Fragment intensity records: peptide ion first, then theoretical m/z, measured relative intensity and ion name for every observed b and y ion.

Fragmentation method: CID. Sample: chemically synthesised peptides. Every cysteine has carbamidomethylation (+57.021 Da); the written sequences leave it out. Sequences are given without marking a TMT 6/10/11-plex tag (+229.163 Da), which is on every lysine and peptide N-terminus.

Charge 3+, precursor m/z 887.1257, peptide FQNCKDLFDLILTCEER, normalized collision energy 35
304.1616 3 [y2+]
377.2386 3 [b1+]
505.2972 2 [b2+]
568.8180 3 [b5++]
593.2348 3 [y4+]
619.3401 3 [b3+]
626.3314 62 [b6++]
682.8735 10 [b7++]
694.2825 6 [y5+]
756.4077 11 [b8++]
779.3708 1 [b4+]
807.3665 12 [y6+]
813.9211 100 [b9++]
870.4632 23 [b10++]
920.4506 6 [y7+]
927.0052 21 [b11++]
941.0031 1 [y13++]
983.5472 12 [b12++]
1021.0184 1 [y14++]
1033.5347 34 [y8+]
1034.0710 21 [b13++]
1078.0399 5 [y15++]
1114.0864 1 [b14++]
1142.0692 4 [y16++]
1148.5616 6 [y9+]
1178.6077 10 [b15++]
1243.1290 7 [b16++]
1251.6556 28 [b6+]
1295.6300 5 [y10+]
1408.7141 11 [y11+]
1523.7410 1 [y12+]

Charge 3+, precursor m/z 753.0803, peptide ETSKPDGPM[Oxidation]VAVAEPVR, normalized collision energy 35
371.2401 6 [y3+]
452.7788 6 [b4++]
558.8187 100 [b6++]
571.3198 2 [y5+]
587.3294 2 [b7++]
670.3882 2 [y6+]
677.3452 2 [y13++]
741.4254 4 [y7+]
794.4263 4 [b11++]
840.4938 2 [y8+]
843.9604 2 [b12++]
879.4791 2 [b13++]
944.0003 9 [b14++]
950.0140 4 [y16++]
1042.0609 4 [b16++]
1116.6301 2 [b6+]
1141.6034 23 [y11+]

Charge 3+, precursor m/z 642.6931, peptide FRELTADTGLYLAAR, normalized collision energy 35
267.1735 3 [b2++]
317.1932 4 [y3+]
331.6948 5 [b3++]
377.2386 2 [b1+]
388.2368 2 [b4++]
430.2773 12 [y4+]
438.7607 4 [b5++]
474.2792 6 [b6++]
531.7927 100 [b7++]
533.3397 2 [b2+]
576.3064 1 [y11++]
582.3165 8 [b8++]
593.3406 23 [y5+]
610.8273 18 [b9++]
632.8484 2 [y12++]
662.3823 2 [b3+]
667.3693 13 [b10++]
706.4246 6 [y6+]
748.9009 34 [b11++]
763.4461 15 [y7+]
775.4664 2 [b4+]
805.4430 11 [b12++]
840.9615 19 [b13++]
864.4938 51 [y8+]
876.5141 11 [b5+]
947.5512 1 [b6+]
979.5208 5 [y9+]
1050.5579 3 [y10+]
1062.5781 2 [b7+]
1151.6055 1 [y11+]
1220.6472 1 [b9+]
1264.6896 1 [y12+]
1333.7313 2 [b10+]

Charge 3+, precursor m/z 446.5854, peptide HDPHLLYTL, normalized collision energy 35
132.1019 14 [y1+]
233.1496 21 [y2+]
396.2129 7 [y3+]
428.7500 10 [y7++]
471.7716 34 [b6++]
482.2561 100 [b2+]
553.3032 34 [b7++]
603.8271 97 [b8++]

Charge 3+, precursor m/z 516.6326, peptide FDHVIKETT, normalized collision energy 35
315.1659 80 [b3++]
350.1558 11 [y3+]
364.7001 100 [b4++]
410.7525 9 [y5++]
421.2421 30 [b5++]
460.2867 9 [y6++]
492.2656 23 [b2+]
528.8162 5 [y7++]
599.8711 55 [b6++]
629.3245 80 [b3+]
664.3923 9 [b7++]
707.4137 50 [y4+]
728.3929 14 [b4+]
820.4977 57 [y5+]
919.5662 5 [y6+]

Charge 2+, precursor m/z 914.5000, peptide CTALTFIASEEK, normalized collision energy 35
376.2757 42 [y1+]
390.2009 29 [b1+]
453.2607 2 [y6++]
491.2485 30 [b2+]
505.3183 38 [y2+]
562.2856 58 [b3+]
577.3187 2 [y8++]
633.8608 2 [y9++]
634.3609 20 [y3+]
669.3793 2 [y10++]
675.3697 71 [b4+]
721.3929 72 [y4+]
776.4174 59 [b5+]
792.4301 100 [y5+]
923.4858 33 [b6+]
1036.5698 66 [b7+]
1052.5825 69 [y7+]
1107.6069 41 [b8+]
1153.6302 78 [y8+]
1194.6390 14 [b9+]
1266.7142 40 [y9+]
1323.6816 16 [b10+]
1337.7513 29 [y10+]
1438.7991 41 [y11+]
1452.7242 23 [b11+]

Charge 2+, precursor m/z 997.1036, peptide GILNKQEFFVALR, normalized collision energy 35
287.1917 5 [b1+]
359.2401 7 [y3+]
376.7263 5 [y6++]
400.2757 12 [b2+]
441.2476 2 [y7++]
458.3085 5 [y4+]
513.3598 12 [b3+]
556.8632 5 [b6++]
605.3770 8 [y5+]
621.3845 28 [b7++]
627.4027 9 [b4+]
683.9059 8 [y9++]
694.9188 32 [b8++]
740.9273 5 [y10++]
752.4454 52 [y6+]
768.4529 68 [b9++]
797.4694 9 [y11++]
817.9872 79 [b10++]
854.0114 100 [y12++]
881.4880 12 [y7+]
910.0477 57 [b12++]
984.6606 9 [b5+]
1009.5466 16 [y8+]
1112.7192 14 [b6+]
1241.7618 29 [b7+]
1366.8044 14 [y9+]
1388.8302 10 [b8+]
1480.8474 14 [y10+]
1535.8987 7 [b9+]
1593.9314 14 [y11+]
1634.9670 10 [b10+]
1706.0042 9 [b11+]
1707.0155 10 [y12+]
1819.0883 18 [b12+]